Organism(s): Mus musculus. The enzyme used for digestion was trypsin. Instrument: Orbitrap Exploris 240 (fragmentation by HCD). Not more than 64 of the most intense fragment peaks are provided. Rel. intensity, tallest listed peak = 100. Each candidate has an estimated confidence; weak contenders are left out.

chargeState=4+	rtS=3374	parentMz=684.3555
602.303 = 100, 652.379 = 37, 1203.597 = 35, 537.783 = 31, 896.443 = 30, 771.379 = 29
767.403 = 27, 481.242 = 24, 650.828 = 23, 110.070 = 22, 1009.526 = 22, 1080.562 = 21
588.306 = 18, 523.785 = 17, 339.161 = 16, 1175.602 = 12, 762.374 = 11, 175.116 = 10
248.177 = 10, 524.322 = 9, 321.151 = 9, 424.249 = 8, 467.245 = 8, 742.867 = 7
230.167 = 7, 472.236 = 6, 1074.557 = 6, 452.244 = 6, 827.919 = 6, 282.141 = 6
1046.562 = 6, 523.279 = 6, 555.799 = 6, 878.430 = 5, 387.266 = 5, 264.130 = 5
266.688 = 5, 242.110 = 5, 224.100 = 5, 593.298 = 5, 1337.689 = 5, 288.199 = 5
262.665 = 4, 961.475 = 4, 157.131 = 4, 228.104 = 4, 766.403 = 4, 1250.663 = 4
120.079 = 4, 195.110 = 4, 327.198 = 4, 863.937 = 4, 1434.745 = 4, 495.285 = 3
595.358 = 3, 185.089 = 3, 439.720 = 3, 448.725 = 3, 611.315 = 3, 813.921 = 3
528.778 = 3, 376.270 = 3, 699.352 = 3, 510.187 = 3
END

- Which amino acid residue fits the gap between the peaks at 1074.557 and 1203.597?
  The observed gap, 129.040, agrees with the residue mass of glutamate (E), 129.043.

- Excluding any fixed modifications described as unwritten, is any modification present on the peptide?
  Yep: a TMT 6/10/11-plex tag on the N-terminus.

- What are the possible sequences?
  (+229.16)-RQESGSSLEPPSGLALEDGAHVLR, probability 99%

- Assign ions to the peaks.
  y1+ 175.12, y2+ 288.20, y3+ 387.27, y4+ 524.32, y4++ 262.67, y5+ 595.36, y6+ 652.38, y7+ 767.40, y8+ 896.44, y8++ 448.73, y9+ 1009.53, y10+ 1080.56, y12+ 1250.66, y13+ 1337.69, y14+ 1434.75, y15++ 766.40, b7+ 961.48, b7++ 481.24, b8+ 1074.56, b8++ 537.78, b9+ 1203.60, b9++ 602.30, b10++ 650.83, b11++ 699.35, b12++ 742.87, b13++ 771.38, b14++ 827.92, y8-H2O+ 878.43, y8-H2O++ 439.72, b7-H2O++ 472.24, b8-H2O++ 528.78, b9-H2O++ 593.30, b13-H2O++ 762.37, a8+ 1046.56, a9+ 1175.60, internal PS 185.09, internal PP 195.11, internal PSG-H2O 224.10, internal PSG 242.11, internal PPS-H2O 264.13, internal PPS 282.14, internal PPSG 339.16, internal PPSGL 452.24, internal PPSGLA 523.28, imm H 110.07, intact tag 230.17

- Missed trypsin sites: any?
  The missed-cleavage count is 1, with no cut after R1.

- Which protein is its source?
  Trafficking protein particle complex subunit 10 (Trappc10, Q3TLI0), residues 704 to 727.

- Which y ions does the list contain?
  y1, y2, y3, y4, y5, y6, y7, y8, y9, y10, y12, y13, y14 and y15.

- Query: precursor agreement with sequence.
  The calculated m/z equals 684.3635; accordingly, the error equals -11.7 ppm.